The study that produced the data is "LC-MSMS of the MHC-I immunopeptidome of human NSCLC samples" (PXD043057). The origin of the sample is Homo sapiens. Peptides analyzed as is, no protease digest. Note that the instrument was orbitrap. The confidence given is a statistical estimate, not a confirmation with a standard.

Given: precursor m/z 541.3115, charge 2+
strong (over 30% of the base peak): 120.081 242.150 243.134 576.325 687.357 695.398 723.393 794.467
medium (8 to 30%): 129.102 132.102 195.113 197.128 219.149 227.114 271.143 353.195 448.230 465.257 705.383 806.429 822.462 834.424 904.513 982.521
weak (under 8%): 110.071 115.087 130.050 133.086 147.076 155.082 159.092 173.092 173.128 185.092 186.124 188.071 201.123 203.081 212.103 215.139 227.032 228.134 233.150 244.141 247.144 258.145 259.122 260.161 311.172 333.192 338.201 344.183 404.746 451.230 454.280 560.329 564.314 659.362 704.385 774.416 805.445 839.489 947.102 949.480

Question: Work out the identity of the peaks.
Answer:
132.10	y1
260.16	y2
244.14	b2
448.23	b4
576.33	b5
723.39	b6
822.46	b7
242.15	y2-H2O
243.13	y2-NH3
227.11	b2-NH3
705.38	b6-H2O
353.20	b6-H2O^2
695.40	a6
794.47	a7
333.19	int(FGK)
120.08	imm. F

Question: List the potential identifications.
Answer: SRFGKFVQL
How sure: very high

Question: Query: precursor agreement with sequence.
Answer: Against the calculated m/z of 541.3113, the error is +0.4 ppm.

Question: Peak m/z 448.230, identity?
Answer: The peak at m/z 448.230 is b4: the first 4 residues (SRFG), charge 1+.